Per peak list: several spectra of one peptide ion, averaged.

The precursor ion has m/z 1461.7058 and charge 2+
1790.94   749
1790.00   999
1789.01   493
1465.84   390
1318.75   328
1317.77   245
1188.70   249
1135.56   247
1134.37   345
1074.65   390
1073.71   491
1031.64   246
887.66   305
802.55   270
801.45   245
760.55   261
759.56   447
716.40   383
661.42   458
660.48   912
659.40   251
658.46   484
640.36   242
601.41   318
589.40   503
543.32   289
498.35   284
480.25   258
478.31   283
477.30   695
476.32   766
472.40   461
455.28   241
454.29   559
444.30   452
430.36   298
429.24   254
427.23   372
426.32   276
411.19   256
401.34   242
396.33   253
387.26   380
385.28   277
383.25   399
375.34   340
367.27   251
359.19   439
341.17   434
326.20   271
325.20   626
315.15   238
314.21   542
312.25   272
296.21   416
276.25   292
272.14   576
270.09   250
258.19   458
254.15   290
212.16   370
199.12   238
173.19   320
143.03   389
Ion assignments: y2 = 276.25 | y3 = 375.34 | y4 = 476.32 | y5 = 589.40 | y6 = 660.48 | y7 = 759.56 | y8 = 887.66 | y9 = 1073.71 | y10 = 1188.70 | y11 = 1317.77 | y15 = 1789.01 | b2 = 143.03 | b3 = 272.14 | b4 = 359.19 | b5 = 472.40 | b6 = 543.32 | b7 = 658.46 | b3-H2O = 254.15 | b4-H2O = 341.17 | b5-H2O = 454.29 | b7-H2O = 640.36 | a5 = 444.30 | b7 isotope = 659.40 | y6 isotope = 661.42 | y7 isotope = 760.55 | y9 isotope = 1074.65
Sequence: AAESLADPSEYPNLFEDWQVALTVEK, 99%
Modifications: none | Theoretical neutral mass: 2921.3971 Da | Share of listed intensity explained: 45% | Bonds covered: 17 of 25

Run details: The specimen is from Zea mays. These are HCD spectra. Fragments were measured at unit resolution, so match them within 0.5 m/z.